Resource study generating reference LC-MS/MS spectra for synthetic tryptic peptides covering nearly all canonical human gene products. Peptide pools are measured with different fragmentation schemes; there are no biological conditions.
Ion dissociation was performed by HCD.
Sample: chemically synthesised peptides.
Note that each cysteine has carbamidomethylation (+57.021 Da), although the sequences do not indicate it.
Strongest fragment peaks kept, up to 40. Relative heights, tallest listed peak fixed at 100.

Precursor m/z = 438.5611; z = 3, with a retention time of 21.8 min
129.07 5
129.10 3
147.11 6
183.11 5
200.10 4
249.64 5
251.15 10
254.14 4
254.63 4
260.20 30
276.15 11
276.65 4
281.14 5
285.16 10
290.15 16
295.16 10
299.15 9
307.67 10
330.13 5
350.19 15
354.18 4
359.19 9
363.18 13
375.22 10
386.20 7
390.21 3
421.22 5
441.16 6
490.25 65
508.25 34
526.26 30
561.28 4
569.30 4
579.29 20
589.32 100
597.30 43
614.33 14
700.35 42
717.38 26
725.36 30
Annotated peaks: y1 147.11, y2 260.20, y3 375.22, y4 490.25, y5 589.32, y5++ 295.16, y6 717.38, y6++ 359.19, b2 251.15, b5 526.26, b6 597.30, b6++ 299.15, b7 725.36, b7++ 363.18, y1-H2O 129.10, y6-NH3 700.35, y6-H2O++ 350.19, y7-NH3++ 386.20, b4-H2O 421.22, b5-H2O 508.25, b5-H2O++ 254.63, b6-H2O 579.29, b6-H2O++ 290.15, b7-H2O++ 354.18, a6 569.30, internal AQ 200.10, internal VDD 330.13
Top candidate: LHSTSAQVDDLK - almost certain
Modified residues: none
Chemical formula: C55H92N16O21
Precursor mass error: -0.6 ppm
Backbone bonds with an ion: 8 of 11
Neutral mass: 1312.661 Da